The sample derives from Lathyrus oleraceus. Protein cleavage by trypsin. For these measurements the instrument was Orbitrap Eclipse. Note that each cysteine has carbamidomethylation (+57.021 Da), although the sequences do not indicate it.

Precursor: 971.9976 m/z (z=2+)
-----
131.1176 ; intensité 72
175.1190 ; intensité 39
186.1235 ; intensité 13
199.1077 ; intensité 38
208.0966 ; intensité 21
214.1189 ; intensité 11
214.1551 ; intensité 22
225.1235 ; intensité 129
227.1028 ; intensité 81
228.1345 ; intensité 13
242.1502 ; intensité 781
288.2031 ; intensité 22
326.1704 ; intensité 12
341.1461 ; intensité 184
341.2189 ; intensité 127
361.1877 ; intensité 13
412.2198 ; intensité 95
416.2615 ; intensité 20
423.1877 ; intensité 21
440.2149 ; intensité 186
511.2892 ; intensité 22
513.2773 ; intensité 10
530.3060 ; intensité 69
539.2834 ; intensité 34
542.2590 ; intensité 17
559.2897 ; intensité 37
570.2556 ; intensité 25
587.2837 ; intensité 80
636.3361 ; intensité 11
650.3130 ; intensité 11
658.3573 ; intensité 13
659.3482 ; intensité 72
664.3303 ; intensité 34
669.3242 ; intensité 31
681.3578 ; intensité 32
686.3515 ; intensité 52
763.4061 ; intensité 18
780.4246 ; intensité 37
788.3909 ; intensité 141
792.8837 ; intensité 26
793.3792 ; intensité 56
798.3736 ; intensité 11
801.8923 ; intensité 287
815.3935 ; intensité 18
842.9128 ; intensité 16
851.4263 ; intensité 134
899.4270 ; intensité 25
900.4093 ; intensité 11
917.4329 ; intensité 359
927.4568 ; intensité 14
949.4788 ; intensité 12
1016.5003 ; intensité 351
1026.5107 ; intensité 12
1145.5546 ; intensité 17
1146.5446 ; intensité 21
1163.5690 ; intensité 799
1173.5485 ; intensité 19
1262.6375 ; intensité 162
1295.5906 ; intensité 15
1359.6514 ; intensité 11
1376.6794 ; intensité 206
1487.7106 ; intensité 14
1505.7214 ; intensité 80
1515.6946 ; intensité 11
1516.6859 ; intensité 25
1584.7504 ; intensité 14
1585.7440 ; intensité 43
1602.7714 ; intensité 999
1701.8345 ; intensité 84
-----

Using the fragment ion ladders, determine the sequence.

The precursor, m/z 971.9976 with charge state 2+, has neutral mass 1941.981 Da.

Reading the y ions from the C-terminus, with water plus a proton (19.018) as the start:
y1 175.1190: +156.1012 = R
y2 288.2031: +113.0841 = L/I
y3 416.2615: +128.0584 = Q
y4 530.3060: +114.0445 = N
y5 659.3482: +129.0422 = E
y6 788.3909: +129.0427 = E
y7 917.4329: +129.0420 = E
y8 1016.5003: +99.0674 = V
y9 1163.5690: +147.0687 = F
y10 1262.6375: +99.0685 = V
y11 1376.6794: +114.0419 = N
y12 1505.7214: +129.0420 = E
y13 1602.7714: +97.0500 = P
y14 1701.8345: +99.0631 = V
From the last y ion up to MH+: 241.15 = a gap that may be L/I + Q (this step gives no order)

Reading the b ions from the N-terminus, with a proton (1.007) as the start:
b2 242.1502: +241.1429 = a gap that may be L/I + Q (this step gives no order)
b3 341.2189: +99.0687 = V
b? 681.3578: +340.1389 = an unassigned stretch
b? 780.4246: +99.0668 = V

Sequence with mass gaps: <gap 241.1429>VPENVFVEEENQLR. Each L may be isoleucine.

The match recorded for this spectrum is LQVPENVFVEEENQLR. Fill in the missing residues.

Gap 241.1429 -> LQ (241.143)
The peptide's calculated mass is 1941.980 Da.

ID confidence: very high
Annotated peaks: 175.1190 [y1]; 288.2031 [y2]; 416.2615 [y3]; 530.3060 [y4]; 659.3482 [y5]; 788.3909 [y6]; 917.4329 [y7]; 1016.5003 [y8]; 1163.5690 [y9]; 1262.6375 [y10]; 1376.6794 [y11]; 1505.7214 [y12]; 1602.7714 [y13]; 801.8923 [y13^2]; 1701.8345 [y14]; 851.4263 [y14^2]; 242.1502 [b2]; 341.2189 [b3]; 681.3578 [b6]; 780.4246 [b7]; 513.2773 [y4-17]; 899.4270 [y7-18]; 900.4093 [y7-17]; 1145.5546 [y9-18]; 1146.5446 [y9-17]; 1359.6514 [y11-17]; 1487.7106 [y12-18]; 1585.7440 [y13-17]; 792.8837 [y13-18^2]; 793.3792 [y13-17^2]; 842.9128 [y14-17^2]; 225.1235 [b2-17]; 664.3303 [b6-17]; 763.4061 [b7-17]; 214.1551 [a2]; 186.1235 [internal NV-28]; 199.1077 [internal PE-28]; 214.1189 [internal NV]; 227.1028 [internal PE]; 228.1345 [internal QV]; 326.1704 [internal VPE]; 341.1461 [internal PEN]; 361.1877 [internal NVF]; 440.2149 [internal VPEN]; 587.2837 [internal PENVF]; 686.3515 [internal PENVFV]